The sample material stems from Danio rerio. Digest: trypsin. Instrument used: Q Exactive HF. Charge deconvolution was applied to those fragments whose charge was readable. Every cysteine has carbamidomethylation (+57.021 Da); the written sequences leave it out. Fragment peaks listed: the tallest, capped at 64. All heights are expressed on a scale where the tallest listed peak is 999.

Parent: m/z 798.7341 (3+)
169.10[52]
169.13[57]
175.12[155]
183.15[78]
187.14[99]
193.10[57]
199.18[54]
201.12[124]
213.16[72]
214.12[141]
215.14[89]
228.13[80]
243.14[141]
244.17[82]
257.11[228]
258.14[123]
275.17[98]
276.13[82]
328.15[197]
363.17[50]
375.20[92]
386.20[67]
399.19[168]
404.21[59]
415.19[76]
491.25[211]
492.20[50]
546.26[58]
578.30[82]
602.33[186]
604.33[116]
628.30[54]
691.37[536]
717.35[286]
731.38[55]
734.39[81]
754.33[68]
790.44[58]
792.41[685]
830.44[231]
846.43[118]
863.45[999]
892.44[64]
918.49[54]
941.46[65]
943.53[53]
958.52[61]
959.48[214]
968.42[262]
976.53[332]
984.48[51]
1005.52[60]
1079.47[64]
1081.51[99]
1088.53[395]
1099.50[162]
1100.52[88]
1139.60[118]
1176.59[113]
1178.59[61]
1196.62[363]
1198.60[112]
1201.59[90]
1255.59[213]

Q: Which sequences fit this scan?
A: VSFQEYMTLVGYLATSLSEQK 99%

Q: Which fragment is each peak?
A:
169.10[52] [b2-18]
169.13[57] [?]
175.12[155] [?]
183.15[78] [?]
187.14[99] [int TL-28]
193.10[57] [?]
199.18[54] [?]
201.12[124] [int SL]
213.16[72] [int LV]
214.12[141] [?]
215.14[89] [int TL]
228.13[80] [?]
243.14[141] [?]
244.17[82] [?]
257.11[228] [?]
258.14[123] [y2-17]
275.17[98] [y2]
276.13[82] [int FQ]
328.15[197] [?]
363.17[50] [int SFQ]
375.20[92] [?]
386.20[67] [y3-18]
399.19[168] [?]
404.21[59] [y3]
415.19[76] [?]
491.25[211] [y4]
492.20[50] [?]
546.26[58] [?]
578.30[82] [?]
602.33[186] [?]
604.33[116] [y5]
628.30[54] [?]
691.37[536] [y6]
717.35[286] [?]
731.38[55] [?]
734.39[81] [?]
754.33[68] [b6]
790.44[58] [?]
792.41[685] [y7]
830.44[231] [?]
846.43[118] [y8-17]
863.45[999] [y8]
892.44[64] [?]
918.49[54] [?]
941.46[65] [?]
943.53[53] [?]
958.52[61] [y9-18]
959.48[214] [?]
968.42[262] [b8-18]
976.53[332] [y9]
984.48[51] [?]
1005.52[60] [?]
1079.47[64] [?]
1081.51[99] [b9-18]
1088.53[395] [?]
1099.50[162] [b9]
1100.52[88] [?]
1139.60[118] [y10]
1176.59[113] [?]
1178.59[61] [y11-18]
1196.62[363] [y11]
1198.60[112] [b10]
1201.59[90] [?]
1255.59[213] [b11]

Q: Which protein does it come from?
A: Si:ch211-105c13.3 (si:ch211-105c13.3, E7FAE7), residues 63 to 83.